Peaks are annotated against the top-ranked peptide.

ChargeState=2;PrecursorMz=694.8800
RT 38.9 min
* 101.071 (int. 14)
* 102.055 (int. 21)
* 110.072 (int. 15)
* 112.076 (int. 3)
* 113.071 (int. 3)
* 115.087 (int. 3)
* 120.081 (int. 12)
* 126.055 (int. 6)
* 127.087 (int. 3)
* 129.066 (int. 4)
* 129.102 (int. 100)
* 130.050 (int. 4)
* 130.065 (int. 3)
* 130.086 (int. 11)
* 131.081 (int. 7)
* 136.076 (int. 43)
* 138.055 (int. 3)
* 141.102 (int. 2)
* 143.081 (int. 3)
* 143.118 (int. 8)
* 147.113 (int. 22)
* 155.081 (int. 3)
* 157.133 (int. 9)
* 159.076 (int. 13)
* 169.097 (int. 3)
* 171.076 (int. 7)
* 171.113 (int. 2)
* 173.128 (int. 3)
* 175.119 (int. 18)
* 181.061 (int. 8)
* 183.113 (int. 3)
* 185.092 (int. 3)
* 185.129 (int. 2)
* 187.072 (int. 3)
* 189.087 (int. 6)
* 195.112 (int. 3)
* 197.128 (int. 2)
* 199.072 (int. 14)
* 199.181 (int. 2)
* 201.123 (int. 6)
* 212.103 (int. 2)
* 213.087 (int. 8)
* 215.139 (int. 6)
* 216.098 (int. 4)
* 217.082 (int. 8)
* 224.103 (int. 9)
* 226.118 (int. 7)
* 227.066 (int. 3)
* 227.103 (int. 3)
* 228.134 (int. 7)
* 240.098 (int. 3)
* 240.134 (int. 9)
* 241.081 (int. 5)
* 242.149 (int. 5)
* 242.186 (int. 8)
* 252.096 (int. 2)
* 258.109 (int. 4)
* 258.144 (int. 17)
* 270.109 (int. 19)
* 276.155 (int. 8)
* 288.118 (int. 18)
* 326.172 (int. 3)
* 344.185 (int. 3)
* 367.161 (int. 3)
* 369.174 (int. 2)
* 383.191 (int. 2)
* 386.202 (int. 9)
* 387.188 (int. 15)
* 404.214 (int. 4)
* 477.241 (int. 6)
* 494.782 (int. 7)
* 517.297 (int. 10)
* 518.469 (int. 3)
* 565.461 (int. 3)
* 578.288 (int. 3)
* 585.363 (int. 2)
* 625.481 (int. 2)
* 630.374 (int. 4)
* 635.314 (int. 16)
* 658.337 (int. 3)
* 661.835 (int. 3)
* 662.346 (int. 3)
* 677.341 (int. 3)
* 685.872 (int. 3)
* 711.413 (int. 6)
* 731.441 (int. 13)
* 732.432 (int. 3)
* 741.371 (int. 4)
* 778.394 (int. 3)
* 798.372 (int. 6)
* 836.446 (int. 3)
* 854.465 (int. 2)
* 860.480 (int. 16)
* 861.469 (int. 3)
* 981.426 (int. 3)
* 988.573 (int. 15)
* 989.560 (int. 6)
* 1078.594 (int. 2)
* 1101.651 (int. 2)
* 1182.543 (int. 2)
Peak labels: {"101.071": "immonium Q", "102.055": "a1", "129.102": "y1-H2O", "130.086": "y1-NH3", "147.113": "y1", "189.087": "a2", "199.072": "b2-H2O", "217.082": "b2", "258.144": "y2-H2O", "270.109": "b3-H2O", "276.155": "y2", "288.118": "b3", "383.191": "b4-H2O", "386.202": "y3-H2O", "387.188": "y3-NH3", "404.214": "y3", "494.782": "y8++", "517.297": "y4", "630.374": "y5", "658.337": "b6", "685.872": "prec-H2O++", "731.441": "y6", "741.371": "b7-H2O", "854.465": "b8-H2O", "860.480": "y7", "988.573": "y8", "1101.651": "y9"}
Ranking:
  ESALKETLLQEK: 90%
Mods: none | Chemical formula: C60H105N15O22 | Calculated monoisotopic mass: 1387.7559 Da | Mass error: -7.5 ppm | Share of listed intensity explained: 48% | Backbone bonds with an ion: 10 of 11 | Protein's organism: Homo sapiens | Neutral mass: 1387.745 Da | Stretches of unproven order: E1-S2

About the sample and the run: The origin of the sample is Homo sapiens. The sample: material: peripheral blood mononuclear cells; treatment: inflammatory stimulation plus dexamethasone; extract: nuclear proteins; method: Q Exactive LC-MS/MS. Digestion of the proteins employed trypsin. Frag. method: HCD.